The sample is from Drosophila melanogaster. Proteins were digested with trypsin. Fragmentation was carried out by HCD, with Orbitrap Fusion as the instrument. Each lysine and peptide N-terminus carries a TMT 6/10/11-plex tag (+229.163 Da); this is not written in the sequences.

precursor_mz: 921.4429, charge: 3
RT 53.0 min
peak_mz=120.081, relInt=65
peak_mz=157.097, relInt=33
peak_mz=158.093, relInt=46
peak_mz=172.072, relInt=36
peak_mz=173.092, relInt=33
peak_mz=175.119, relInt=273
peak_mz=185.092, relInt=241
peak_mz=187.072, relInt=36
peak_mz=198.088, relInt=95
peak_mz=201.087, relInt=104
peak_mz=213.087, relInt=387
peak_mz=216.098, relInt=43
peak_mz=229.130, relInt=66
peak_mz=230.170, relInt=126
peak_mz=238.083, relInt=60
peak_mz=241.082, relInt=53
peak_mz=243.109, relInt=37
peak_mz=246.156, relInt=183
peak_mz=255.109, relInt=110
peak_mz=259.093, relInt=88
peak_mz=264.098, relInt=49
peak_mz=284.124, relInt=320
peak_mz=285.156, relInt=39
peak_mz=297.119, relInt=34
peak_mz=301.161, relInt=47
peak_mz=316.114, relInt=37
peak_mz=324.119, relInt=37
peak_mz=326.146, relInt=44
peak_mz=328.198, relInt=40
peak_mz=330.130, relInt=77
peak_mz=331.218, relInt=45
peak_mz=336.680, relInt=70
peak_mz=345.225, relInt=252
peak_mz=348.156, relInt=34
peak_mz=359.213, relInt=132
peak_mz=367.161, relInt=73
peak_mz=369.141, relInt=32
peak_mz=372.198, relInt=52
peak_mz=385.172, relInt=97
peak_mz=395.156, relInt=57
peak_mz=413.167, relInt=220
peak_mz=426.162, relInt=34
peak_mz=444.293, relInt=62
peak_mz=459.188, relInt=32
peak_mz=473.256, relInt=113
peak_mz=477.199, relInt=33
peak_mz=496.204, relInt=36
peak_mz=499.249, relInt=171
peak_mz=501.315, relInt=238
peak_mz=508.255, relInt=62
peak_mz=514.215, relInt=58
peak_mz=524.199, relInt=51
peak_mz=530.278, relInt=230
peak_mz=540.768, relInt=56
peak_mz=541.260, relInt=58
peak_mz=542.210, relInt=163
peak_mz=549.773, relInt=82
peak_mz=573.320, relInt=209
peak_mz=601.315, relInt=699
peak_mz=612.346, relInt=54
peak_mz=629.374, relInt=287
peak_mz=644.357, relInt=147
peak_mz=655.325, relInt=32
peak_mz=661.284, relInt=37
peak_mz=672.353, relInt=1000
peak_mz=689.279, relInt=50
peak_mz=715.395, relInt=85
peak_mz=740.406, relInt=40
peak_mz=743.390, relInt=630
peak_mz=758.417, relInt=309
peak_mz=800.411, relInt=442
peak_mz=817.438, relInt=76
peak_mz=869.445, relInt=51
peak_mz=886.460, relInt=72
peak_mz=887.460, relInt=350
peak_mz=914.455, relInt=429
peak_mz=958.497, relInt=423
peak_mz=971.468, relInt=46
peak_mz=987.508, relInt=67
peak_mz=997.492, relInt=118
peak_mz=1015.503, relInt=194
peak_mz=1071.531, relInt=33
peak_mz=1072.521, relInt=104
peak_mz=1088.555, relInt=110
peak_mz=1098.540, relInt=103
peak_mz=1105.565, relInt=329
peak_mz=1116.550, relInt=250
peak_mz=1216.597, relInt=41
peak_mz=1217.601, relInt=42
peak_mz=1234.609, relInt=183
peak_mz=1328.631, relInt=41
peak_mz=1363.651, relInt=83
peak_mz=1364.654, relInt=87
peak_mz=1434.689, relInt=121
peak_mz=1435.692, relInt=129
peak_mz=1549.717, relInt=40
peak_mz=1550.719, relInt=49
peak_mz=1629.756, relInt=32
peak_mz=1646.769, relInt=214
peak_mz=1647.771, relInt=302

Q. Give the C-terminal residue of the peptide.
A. R, arginine.

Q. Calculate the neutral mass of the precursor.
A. 2761.307 Da = 3 × (m/z − 1.00728).

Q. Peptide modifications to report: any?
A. Nope.

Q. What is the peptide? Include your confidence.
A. ENGAAAGNTTPDAEEFAEEQGVVAR (99%)

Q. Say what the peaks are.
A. 175.12 is y1, 246.16 is y2, 345.23 is y3, 444.29 is y4, 501.32 is y5, 629.37 is y6, 758.42 is y7, 887.46 is y8, 958.50 is y9, 1105.57 is y10, 1234.61 is y11, 1363.65 is y12, 1434.69 is y13, 1549.72 is y14, 1646.77 is y15, 359.21 is b1, 473.26 is b2, 530.28 is b3, 601.32 is b4, 672.35 is b5, 743.39 is b6, 800.41 is b7, 914.46 is b8, 1015.50 is b9, 1116.55 is b10, 1328.63 is b12, 158.09 is y1-NH3, 229.13 is y2-NH3, 328.20 is y3-NH3, 612.35 is y6-NH3, 740.41 is y7-H2O, 869.45 is y8-H2O, 1216.60 is y11-H2O, 1629.76 is y15-NH3, 655.33 is b5-NH3, 997.49 is b9-H2O, 1098.54 is b10-H2O, 331.22 is a1, 573.32 is a4, 644.36 is a5, 715.40 is a6, 886.46 is a8, 987.51 is a9, 1088.56 is a10, 157.10 is internal-GV, 172.07 is internal-NG, 173.09 is internal-AE-CO, 185.09 is internal-PD-CO, 187.07 is internal-DA, 198.09 is internal-NT-H2O, 201.09 is internal-AE, 213.09 is internal-PD, 216.10 is internal-NT, 241.08 is internal-EE-H2O, 243.11 is internal-NGA, 259.09 is internal-EE, 284.12 is internal-PDA, 285.16 is internal-QGV, 316.11 is internal-DAE, 330.13 is internal-AEE, 348.16 is internal-EFA, 385.17 is internal-TPDA, 413.17 is internal-PDAE, 477.20 is internal-AEEF, 542.21 is internal-PDAEE, 689.28 is internal-PDAEEF, 120.08 is immonium F, 230.17 is intact tag, 1217.60 is y11-H2O isotope, 1364.65 is y12 isotope, 1435.69 is y13 isotope, 1550.72 is y14 isotope, 1647.77 is y15 isotope